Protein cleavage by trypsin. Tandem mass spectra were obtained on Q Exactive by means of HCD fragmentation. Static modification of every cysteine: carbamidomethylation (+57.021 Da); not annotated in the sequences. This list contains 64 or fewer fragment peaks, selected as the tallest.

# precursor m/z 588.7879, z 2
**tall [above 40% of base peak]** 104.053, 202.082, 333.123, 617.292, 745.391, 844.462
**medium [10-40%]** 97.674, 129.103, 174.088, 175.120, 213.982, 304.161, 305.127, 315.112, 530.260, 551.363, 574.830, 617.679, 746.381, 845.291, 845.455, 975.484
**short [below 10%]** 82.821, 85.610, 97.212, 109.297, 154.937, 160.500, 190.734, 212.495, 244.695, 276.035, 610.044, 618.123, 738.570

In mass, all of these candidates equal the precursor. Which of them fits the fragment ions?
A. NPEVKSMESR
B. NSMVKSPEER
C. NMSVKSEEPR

B, sequence NSMVKSPEER. The number of matched b and y ions is 1 for A, 9 for B and 6 for C.

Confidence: 0.99
Explained peaks:
  104.053 M immonium
  174.088 a2
  175.120 y1
  202.082 b2
  304.161 y2
  305.127 a3
  315.112 b3-H2O
  333.123 b3
  530.260 y4
  617.292 y5
  745.391 y6
  844.462 y7
  975.484 y8